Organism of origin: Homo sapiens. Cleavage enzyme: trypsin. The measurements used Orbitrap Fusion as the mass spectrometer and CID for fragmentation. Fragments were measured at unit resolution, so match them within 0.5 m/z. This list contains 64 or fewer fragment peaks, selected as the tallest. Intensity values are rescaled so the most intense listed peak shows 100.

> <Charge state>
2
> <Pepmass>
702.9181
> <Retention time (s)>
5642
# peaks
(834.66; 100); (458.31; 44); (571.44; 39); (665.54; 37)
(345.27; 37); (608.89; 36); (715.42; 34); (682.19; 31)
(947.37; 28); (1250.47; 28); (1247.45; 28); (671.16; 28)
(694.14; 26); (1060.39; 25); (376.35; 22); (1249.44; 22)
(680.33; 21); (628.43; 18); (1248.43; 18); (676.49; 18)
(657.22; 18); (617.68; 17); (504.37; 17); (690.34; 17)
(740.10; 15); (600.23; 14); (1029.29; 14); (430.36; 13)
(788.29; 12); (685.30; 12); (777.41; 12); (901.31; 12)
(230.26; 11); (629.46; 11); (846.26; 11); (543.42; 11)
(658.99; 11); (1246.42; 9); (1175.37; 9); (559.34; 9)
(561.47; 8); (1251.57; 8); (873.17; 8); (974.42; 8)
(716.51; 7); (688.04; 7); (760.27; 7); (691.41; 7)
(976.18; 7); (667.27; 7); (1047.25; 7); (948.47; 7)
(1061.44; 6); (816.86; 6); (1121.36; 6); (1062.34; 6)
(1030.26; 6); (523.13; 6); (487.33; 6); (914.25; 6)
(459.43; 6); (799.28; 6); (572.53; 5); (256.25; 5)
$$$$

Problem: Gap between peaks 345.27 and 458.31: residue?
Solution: The observed gap, 113.04, agrees with the residue mass of leucine or isoleucine (L/I), 113.08.

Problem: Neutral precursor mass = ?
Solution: Applying (m/z − 1.00728) × 2 yields 1403.822 Da.

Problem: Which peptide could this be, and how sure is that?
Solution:
* (+229.16)-DLIGC(+57.02)LQK(+229.16) (0.99)

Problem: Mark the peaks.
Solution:
* 345.27 = b1+
* 376.35 = y1+
* 430.36 = a2+
* 458.31 = b2+
* 459.43 = b2+ iso1
* 487.33 = y2-NH3+
* 504.37 = y2+
* 543.42 = a3+
* 571.44 = b3+
* 572.53 = b3+ iso1
* 628.43 = b4+
* 694.14 = precursor-H2O++
* 777.41 = y4+
* 834.66 = y5+

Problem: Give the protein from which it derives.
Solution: Nucleolar complex protein 2 homolog (NOC2L, Q9Y3T9), residues 214 to 221.

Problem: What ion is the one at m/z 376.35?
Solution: m/z 376.35 = y1+; the last residue (K), charge 1+.

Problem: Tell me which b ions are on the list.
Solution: b1, b2, b3 and b4.